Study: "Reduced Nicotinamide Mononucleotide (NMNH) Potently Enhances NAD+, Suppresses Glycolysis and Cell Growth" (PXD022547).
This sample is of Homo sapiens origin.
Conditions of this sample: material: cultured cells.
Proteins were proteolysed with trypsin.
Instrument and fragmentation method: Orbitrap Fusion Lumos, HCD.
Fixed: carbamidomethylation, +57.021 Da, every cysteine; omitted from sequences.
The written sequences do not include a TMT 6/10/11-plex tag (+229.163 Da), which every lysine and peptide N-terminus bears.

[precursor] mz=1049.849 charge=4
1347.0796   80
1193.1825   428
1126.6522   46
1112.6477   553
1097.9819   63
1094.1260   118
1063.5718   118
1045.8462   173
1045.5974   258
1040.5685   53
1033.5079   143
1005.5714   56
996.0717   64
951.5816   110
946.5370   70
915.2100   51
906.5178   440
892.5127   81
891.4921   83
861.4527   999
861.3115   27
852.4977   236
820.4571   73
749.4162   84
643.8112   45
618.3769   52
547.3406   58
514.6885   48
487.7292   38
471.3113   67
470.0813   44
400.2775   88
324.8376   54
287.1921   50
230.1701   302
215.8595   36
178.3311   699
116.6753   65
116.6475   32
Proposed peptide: GIASTSDPPTANIKPTPVVSTPSKVTAAAMAGNK - strong, 90%
Mods: only the fixed ones | Molecular formula: C173[13C]16H319N43[15N]4O56S | Calculated monoisotopic mass: 4195.3698 Da | Intensity explained: 69% | Bonds covered: 16 of 33 | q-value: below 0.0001 | Source protein: Nucleoprotein TPR (TPR, P12270) | Position in protein: 1657-1690 | Taxon: Homo sapiens | Stretches of unproven order: S4-D7, P8-K14, P15-T16, S20-T21, P22-V25, T26-A27, G32-K34
Fragment ions:
861.4527 → b7
1112.6477 → y27+++
906.5178 → b14++
1193.1825 → y20++
230.1701 → intact tag
1045.5974 → y17++
852.4977 → y13++
1063.5718 → y9
1094.1260 → y18++
400.2775 → b2
749.4162 → y5
891.4921 → y7
820.4571 → y6
946.5370 → y15++
471.3113 → b3
996.0717 → y16++
547.3406 → y3
1005.5714 → b16++
618.3769 → y4
287.1921 → b1